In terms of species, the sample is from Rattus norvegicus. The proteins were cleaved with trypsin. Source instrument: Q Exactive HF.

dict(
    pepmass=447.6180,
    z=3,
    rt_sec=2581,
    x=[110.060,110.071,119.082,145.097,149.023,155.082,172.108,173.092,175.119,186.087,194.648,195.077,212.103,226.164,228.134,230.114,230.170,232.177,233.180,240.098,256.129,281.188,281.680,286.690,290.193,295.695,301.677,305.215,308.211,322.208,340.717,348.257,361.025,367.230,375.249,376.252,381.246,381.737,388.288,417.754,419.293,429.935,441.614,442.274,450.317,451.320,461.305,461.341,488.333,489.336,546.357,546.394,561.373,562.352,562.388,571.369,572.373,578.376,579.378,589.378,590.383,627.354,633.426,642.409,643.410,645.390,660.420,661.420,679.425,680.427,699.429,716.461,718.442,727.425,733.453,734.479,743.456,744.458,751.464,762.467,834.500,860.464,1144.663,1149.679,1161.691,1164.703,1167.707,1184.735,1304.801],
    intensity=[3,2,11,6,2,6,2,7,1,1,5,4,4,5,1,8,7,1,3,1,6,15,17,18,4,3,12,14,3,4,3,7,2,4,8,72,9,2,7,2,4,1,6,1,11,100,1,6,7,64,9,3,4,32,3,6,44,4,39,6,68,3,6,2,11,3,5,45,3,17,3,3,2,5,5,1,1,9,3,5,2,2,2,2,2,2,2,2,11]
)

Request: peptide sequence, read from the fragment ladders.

Taking the precursor at m/z 447.6180 with its charge of 3+, we get a neutral mass of 1339.832 Da.

y ladder from the C-terminus, baseline water + proton = 19.018:
y1 451.320: +432.302 = K(+304.21)
y2 579.378: +128.058 = Q
y3 680.427: +101.049 = T
y4 751.464: +71.037 = A
Step from the last y ion to MH+: 589.38 = an unresolved gap

b series, read from the N-terminus, starting from a proton (1.007):
b1 376.252: +375.245 = A with the terminal +304.21
b2 489.336: +113.084 = L/I
b3 590.383: +101.047 = T
b4 661.420: +71.037 = A
b5 762.467: +101.047 = T
Spacing between the final b ion and MH+ minus water: 560.36 = a gap (could be K(+304.21) + Q, in either order)

We match the spectrum to [TMTpro]-AITATQK[TMTpro], calculated mass 1339.832 Da. These steps cannot tell L from I.

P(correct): 99%
Peak annotations:
451.320 → y1
226.164 → y1++
579.378 → y2
290.193 → y2++
680.427 → y3
340.717 → y3++
751.464 → y4
376.252 → b1
489.336 → b2
590.383 → b3
661.420 → b4
762.467 → b5
562.352 → y2-NH3
281.680 → y2-NH3++
733.453 → y4-H2O
367.230 → y4-H2O++
834.500 → y5-H2O
417.754 → y5-H2O++
572.373 → b3-H2O
643.410 → b4-H2O
744.458 → b5-H2O
348.257 → a1
461.341 → a2
562.388 → a3
633.426 → a4
441.614 → parent-H2O+++
145.097 → int. TA-CO
155.082 → int. TA-H2O
173.092 → int. TA
212.103 → int. TQ-H2O
230.114 → int. TQ
305.215 → whole tag